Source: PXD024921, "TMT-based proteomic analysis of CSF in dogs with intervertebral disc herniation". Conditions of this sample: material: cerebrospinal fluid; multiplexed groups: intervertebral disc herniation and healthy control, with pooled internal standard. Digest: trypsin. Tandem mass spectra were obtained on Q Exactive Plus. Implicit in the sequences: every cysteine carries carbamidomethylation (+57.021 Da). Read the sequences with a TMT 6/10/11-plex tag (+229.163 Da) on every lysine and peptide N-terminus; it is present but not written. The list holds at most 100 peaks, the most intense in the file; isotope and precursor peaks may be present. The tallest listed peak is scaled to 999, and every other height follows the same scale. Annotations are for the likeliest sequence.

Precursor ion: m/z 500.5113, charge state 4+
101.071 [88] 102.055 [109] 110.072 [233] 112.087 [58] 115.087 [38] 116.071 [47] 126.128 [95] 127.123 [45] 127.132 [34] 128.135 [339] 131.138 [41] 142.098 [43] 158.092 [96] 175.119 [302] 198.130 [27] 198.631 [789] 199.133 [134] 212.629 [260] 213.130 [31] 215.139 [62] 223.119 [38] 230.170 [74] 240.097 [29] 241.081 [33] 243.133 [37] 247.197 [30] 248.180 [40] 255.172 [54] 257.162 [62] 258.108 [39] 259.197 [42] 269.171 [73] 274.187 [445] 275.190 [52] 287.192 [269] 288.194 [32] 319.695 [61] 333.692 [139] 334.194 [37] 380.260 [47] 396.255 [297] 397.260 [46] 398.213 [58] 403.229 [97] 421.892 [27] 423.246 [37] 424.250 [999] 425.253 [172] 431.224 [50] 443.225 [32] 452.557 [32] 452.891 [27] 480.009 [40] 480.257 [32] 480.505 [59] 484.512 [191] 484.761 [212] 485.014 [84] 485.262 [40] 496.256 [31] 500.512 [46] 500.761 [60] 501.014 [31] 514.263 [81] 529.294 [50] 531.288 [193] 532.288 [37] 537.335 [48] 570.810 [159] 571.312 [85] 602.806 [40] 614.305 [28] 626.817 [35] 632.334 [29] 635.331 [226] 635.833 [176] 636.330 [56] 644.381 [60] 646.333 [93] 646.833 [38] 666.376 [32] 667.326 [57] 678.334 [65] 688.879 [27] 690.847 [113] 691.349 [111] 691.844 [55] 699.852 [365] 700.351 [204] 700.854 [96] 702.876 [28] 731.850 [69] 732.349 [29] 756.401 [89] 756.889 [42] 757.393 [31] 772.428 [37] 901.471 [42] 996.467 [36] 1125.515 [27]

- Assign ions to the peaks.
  {"424.250": "b2", "274.187": "y2", "699.852": "y11-64(2+)", "128.135": "reporter ion", "175.119": "y1", "396.255": "a2", "287.192": "b1", "212.629": "b2(2+)", "110.072": "imm H", "635.331": "y10-64(2+)", "484.761": "precursor-64(4+) isotope", "700.351": "y11-64(2+) isotope", "531.288": "y4", "484.512": "precursor-64(4+)", "635.833": "y10-64(2+) isotope", "425.253": "b2 isotope", "570.810": "y9-64(2+)", "333.692": "b4(2+)", "102.055": "imm E", "403.229": "y3", "158.092": "y1-17", "700.854": "y11-64(2+) 2nd isotope", "126.128": "reporter ion", "101.071": "imm Q", "571.312": "y9-64(2+) isotope", "485.014": "precursor-64(4+) 2nd isotope", "514.263": "y4-17", "230.170": "tag ion", "269.171": "b3(2+)", "731.850": "y11(2+)", "678.334": "b9(2+)", "215.139": "LE-28 internal", "257.162": "y2-17", "500.761": "precursor(4+) isotope", "398.213": "b5(2+)", "112.087": "imm R-17", "667.326": "y10(2+)", "636.330": "y10-64(2+) 2nd isotope", "275.190": "y2 isotope", "529.294": "y8(2+)", "537.335": "b3", "500.512": "precursor(4+)", "397.260": "a2 isotope", "127.123": "reporter ion", "259.197": "a1", "901.471": "y7", "131.138": "reporter ion", "485.262": "precursor-64(4+) 3rd isotope", "602.806": "y9(2+)", "258.108": "EQ internal", "243.133": "LE internal", "772.428": "y6", "334.194": "b4(2+) isotope", "532.288": "y4 isotope", "127.132": "reporter ion", "666.376": "b4", "452.557": "b9(3+)", "288.194": "b1 isotope", "501.014": "precursor(4+) 2nd isotope", "496.256": "precursor-17(4+)", "213.130": "b2(2+) isotope", "732.349": "y11(2+) isotope", "240.097": "EQ-18 internal", "614.305": "b8(2+)", "452.891": "b9(3+) isotope"}

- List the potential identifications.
  GHLEEM(+15.99)REQIQEVR
Probability correct: 99%